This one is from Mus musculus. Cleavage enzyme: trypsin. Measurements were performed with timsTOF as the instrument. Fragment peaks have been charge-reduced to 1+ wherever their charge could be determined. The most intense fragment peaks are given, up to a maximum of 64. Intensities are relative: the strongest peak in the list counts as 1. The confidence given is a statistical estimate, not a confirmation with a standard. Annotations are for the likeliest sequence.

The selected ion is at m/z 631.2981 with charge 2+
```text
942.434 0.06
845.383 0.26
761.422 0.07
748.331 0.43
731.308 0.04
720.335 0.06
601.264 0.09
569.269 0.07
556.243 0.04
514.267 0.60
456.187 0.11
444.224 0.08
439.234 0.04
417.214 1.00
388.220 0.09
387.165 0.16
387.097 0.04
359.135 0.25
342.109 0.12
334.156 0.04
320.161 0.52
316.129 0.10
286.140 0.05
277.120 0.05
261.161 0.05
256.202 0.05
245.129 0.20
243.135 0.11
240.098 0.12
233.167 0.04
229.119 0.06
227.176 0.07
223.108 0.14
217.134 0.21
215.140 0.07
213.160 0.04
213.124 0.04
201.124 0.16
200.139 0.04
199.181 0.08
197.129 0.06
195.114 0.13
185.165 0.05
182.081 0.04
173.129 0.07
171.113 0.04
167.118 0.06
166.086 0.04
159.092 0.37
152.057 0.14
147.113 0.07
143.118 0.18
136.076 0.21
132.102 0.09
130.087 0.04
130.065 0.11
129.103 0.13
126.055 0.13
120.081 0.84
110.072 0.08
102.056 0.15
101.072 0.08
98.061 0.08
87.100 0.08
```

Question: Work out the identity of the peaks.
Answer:
  223.11 y2 +FG
  320.16 y3 +P
  417.21 y4 +P
  514.27 y5 +P
  359.14 b3 +WGD
  601.26 b5 +IE
  748.33 b6 +F
  845.38 b7 +P
  942.43 b8 +P
  720.34 a6
  167.12 int(PP-CO)
  195.11 int(PP)
  201.12 int(DI-CO)
  215.14 int(IE-CO)
  217.13 int(FP-CO)
  229.12 int(DI)
  243.14 int(IE)
  245.13 int(FP)
  277.12 int(EF)
  286.14 int(GDI)
  439.23 int(FPPP)
  102.06 imm. E
  120.08 imm. F
  159.09 imm. W

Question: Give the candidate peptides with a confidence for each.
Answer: {"WGDIEFPPPFG": "99%"}

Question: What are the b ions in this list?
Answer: b3, b5, b6, b7 and b8.

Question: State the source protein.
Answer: ATP-citrate synthase (Acly, Q91V92), residues 233 to 243.